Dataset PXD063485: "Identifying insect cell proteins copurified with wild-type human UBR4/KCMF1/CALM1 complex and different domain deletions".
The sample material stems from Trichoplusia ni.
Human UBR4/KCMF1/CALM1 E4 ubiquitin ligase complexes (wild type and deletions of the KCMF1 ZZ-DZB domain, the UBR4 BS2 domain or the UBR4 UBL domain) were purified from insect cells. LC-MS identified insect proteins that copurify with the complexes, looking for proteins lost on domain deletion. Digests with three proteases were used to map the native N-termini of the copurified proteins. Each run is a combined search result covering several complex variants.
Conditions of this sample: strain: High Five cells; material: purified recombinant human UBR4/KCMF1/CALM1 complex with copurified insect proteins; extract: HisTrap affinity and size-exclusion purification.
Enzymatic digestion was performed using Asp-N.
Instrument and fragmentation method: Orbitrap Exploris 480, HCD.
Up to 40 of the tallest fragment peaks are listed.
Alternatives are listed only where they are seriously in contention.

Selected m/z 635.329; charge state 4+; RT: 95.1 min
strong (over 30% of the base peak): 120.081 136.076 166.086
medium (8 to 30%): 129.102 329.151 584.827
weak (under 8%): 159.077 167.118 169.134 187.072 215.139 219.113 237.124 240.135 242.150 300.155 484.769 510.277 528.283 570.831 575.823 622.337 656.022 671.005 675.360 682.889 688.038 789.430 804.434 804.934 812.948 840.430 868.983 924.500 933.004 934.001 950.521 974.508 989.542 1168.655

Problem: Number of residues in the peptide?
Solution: 21 amino acid residues.

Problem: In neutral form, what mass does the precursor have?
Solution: Neutral mass: 2537.287 Da; formula: (m/z − 1.00728) × 4.

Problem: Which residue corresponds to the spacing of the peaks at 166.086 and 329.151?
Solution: Subtraction gives 163.065, which matches the residue mass of tyrosine (Y) (163.063).

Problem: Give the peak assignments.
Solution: 136.076 -> imm(Y); 120.081 -> imm(F); 166.086 -> y1; 584.827 -> b10²⁺; 329.151 -> y2; 1168.655 -> b10; 187.072 -> b2; 804.934 -> b14²⁺ iso1; 159.077 -> a2; 484.769 -> b8²⁺; 675.360 -> b6-H2O; 622.337 -> b16³⁺; 933.004 -> b16²⁺; 840.430 -> b7; 804.434 -> b14²⁺; 528.283 -> b9²⁺; 989.542 -> b17²⁺; 300.155 -> b3; 950.521 -> b8-H2O; 682.889 -> b12²⁺; 242.150 -> int(IQ); 575.823 -> b10-H2O²⁺

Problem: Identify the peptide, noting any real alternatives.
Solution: {"DAIQKHFKSLPVNEKEIMTYF": 0.99}